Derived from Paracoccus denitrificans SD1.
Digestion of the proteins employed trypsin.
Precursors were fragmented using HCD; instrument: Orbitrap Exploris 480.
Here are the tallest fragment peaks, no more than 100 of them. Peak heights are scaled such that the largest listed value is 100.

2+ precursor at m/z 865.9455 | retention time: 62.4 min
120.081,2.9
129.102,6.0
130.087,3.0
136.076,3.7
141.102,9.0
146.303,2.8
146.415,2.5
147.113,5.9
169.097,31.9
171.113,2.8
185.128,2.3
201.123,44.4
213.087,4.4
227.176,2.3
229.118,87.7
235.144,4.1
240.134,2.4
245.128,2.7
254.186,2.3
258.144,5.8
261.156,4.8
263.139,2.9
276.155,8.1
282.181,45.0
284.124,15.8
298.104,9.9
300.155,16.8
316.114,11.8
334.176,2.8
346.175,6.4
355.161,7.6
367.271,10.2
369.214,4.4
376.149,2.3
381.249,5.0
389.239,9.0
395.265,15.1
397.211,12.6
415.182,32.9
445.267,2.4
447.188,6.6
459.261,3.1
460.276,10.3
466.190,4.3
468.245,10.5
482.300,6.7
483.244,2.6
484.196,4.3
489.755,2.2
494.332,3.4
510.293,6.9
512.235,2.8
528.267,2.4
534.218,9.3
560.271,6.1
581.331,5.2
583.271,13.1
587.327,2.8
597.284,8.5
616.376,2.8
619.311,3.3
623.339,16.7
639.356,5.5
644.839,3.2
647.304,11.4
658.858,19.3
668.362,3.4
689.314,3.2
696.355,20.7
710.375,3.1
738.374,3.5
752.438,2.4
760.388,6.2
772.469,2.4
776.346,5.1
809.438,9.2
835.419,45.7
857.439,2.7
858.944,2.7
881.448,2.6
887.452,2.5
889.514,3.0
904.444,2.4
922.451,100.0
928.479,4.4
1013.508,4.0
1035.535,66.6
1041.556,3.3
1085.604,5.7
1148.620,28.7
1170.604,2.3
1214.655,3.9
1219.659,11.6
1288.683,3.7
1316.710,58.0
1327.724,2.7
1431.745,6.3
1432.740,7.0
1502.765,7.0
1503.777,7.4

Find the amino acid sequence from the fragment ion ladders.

In neutral form, the 2+ precursor at m/z 865.9455 has a mass of 1729.876 Da.

y ladder (C-terminus first), start = water + proton (19.018):
y1 147.113: +128.095 = K
y2 276.155: +129.042 = E
y3 389.239: +113.084 = L/I
y4 460.276: +71.037 = A
y5 623.339: +163.063 = Y
y7 835.419: +212.080 = a gap (could be D + P, in either order)
y8 922.451: +87.032 = S
y9 1035.535: +113.084 = L/I
y10 1148.620: +113.085 = L/I
y11 1219.659: +71.039 = A
y12 1316.710: +97.051 = P
y13 1431.745: +115.035 = D
y14 1502.765: +71.020 = A
Remaining mass between the last y ion and MH+: 228.12 = a gap (could be D + L/I, or E + V, in either order)

For the b series, read from the N-terminus and start from a proton (1.007):
b2 229.118: +228.111 = a gap (could be D + L/I, or E + V, or M + P, in either order)
b3 300.155: +71.037 = A
b4 415.182: +115.027 = D
b5 512.235: +97.053 = P
b6 583.271: +71.036 = A
b7 696.355: +113.084 = L/I
b8 809.438: +113.083 = L/I

Sequence with mass gaps: [228.111]ADPALLS[212.080]YALEK. L = Leu or Ile.

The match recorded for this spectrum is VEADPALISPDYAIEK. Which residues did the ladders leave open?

- VE: calculated 228.111, observed 228.111
- PD: calculated 212.080, observed 212.080
Total: 1729.877 Da calculated, 1729.876 Da from the precursor.

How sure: near certain
Explained peaks: 129.10 y1-18; 130.09 y1-17; 136.08 Y immonium; 141.10 PA-28 internal; 147.11 y1; 169.10 PA internal; 185.13 AL internal; 201.12 a2; 213.09 DP internal; 227.18 LI internal; 229.12 b2; 258.14 y2-18; 276.16 y2; 282.18 PAL internal; 284.12 ADP internal; 298.10 EAD-18 internal; 300.16 b3; 316.11 EAD internal; 355.16 ADPA internal; 376.15 PDY internal; 389.24 y3; 395.27 PALI internal; 397.21 DPAL internal; 415.18 b4; 447.19 PDYA internal; 460.28 y4; 482.30 PALIS internal; 512.24 b5; 560.27 PDYAI internal; 583.27 b6; 623.34 y5; 658.86 y12^2; 668.36 a7; 689.31 PDYAIE internal; 696.36 b7; 809.44 b8; 835.42 y7; 857.44 prec-17^2; 904.44 y8-18; 922.45 y8; 1035.54 y9; 1148.62 y10; 1219.66 y11; 1316.71 y12; 1431.75 y13; 1432.74 y13 isotope; 1502.77 y14; 1503.78 y14 isotope
Probably co-isolated: YVAALEGQQGVTLLNR [z=2] - 263.14 b2; 334.18 b3; 616.38 y5; 772.47 y7; 1085.60 y10; 1214.66 y11; 1327.72 y12